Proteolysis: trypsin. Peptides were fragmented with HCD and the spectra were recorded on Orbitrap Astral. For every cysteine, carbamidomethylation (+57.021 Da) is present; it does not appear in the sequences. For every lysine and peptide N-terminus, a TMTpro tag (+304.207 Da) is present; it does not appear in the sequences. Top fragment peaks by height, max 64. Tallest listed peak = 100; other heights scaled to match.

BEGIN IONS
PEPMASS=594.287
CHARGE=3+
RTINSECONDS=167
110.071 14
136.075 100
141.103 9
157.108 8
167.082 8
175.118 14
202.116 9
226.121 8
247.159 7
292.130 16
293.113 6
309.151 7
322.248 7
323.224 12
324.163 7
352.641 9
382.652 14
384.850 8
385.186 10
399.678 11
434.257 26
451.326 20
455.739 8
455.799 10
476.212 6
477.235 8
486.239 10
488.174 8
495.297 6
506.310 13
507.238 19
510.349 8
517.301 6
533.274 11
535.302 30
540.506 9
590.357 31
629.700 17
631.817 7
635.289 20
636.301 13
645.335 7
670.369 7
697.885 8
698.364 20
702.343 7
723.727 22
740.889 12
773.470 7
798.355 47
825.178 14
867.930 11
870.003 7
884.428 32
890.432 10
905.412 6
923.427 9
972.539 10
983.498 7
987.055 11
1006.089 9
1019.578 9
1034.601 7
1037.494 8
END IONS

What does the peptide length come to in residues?
It contains 12 residues.

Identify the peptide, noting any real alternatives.
#1 ETYEGVYQCTAR: 99%

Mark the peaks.
136.08 imm. Y, 798.36 y_6, 884.43 b_5, 535.30 b_2, 434.26 b_1, 635.29 y_5, 698.36 b_3, 507.24 y_4, 175.12 y_1, 399.68 y_6++, 157.11 y_1-H2O, 670.37 a_3, 983.50 b_6

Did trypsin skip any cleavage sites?
Count: 0.